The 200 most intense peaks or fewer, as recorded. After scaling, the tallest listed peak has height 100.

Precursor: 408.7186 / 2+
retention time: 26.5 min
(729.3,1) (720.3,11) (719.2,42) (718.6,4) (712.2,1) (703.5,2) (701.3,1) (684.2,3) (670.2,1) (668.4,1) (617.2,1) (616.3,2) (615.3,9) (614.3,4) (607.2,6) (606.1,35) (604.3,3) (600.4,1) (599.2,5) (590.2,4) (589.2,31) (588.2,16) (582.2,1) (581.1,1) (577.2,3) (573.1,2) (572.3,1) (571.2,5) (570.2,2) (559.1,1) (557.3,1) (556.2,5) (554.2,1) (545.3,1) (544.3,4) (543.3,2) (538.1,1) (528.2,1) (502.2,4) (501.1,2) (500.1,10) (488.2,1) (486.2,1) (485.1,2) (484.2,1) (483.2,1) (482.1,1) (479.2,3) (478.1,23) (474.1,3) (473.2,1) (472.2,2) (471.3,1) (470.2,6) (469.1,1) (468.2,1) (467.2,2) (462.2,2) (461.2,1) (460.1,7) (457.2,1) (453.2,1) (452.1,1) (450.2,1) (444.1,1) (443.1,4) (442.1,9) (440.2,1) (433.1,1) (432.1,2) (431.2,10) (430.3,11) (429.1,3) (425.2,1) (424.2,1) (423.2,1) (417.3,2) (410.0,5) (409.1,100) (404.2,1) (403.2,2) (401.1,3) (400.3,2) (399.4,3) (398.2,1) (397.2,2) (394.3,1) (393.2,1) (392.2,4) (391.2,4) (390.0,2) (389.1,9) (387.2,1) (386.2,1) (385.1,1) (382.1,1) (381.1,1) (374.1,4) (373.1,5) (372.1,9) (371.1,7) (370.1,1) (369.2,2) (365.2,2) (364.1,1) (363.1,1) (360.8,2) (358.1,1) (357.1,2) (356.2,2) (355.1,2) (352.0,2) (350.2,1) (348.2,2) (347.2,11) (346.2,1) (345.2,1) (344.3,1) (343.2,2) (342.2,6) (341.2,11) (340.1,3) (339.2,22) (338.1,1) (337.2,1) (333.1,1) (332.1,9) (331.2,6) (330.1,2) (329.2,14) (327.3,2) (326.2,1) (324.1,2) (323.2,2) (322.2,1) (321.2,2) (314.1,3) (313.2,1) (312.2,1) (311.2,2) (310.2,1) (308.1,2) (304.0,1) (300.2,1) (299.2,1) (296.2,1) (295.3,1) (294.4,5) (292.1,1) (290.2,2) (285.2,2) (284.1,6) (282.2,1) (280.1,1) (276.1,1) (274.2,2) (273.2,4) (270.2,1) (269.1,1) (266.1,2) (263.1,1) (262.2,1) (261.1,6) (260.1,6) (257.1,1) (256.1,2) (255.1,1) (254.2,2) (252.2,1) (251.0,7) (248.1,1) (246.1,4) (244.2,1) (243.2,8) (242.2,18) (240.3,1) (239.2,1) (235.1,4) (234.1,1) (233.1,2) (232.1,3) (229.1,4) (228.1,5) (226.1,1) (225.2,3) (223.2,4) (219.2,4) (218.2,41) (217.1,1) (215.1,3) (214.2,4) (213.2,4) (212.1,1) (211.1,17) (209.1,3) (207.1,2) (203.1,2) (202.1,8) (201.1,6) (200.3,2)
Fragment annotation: y2-NH3+ at 201.1, b2+ at 211.1, y2+ at 218.2, a3+ at 311.2, b3-H2O+ at 321.2, y3-H2O+ at 329.2, b3+ at 339.2, y3+ at 347.2, b4+ at 470.2, b4+ 13C at 471.3, y4+ at 478.1, y4+ 13C at 479.2, b5+ at 599.2, y5+ at 606.1, y5+ 13C at 607.2, y6+ at 719.2, y6+ 13C at 720.3
Sequence: PLQMEAK
Confidence: 50%
Runners-up: PIQMEAK - 50%

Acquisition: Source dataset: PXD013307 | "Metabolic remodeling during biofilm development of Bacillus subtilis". Sample source (organism): Bacillus subtilis subsp. subtilis NCIB 3610 = ATCC 6051 = DSM 10. Recorded for this sample: strain: NCIB 3610; material: pellicle biofilm cells; time: 32 h. Protease used: trypsin. Ions fragmented via HCD. Fragment masses are of low resolution, good to about 0.5 m/z.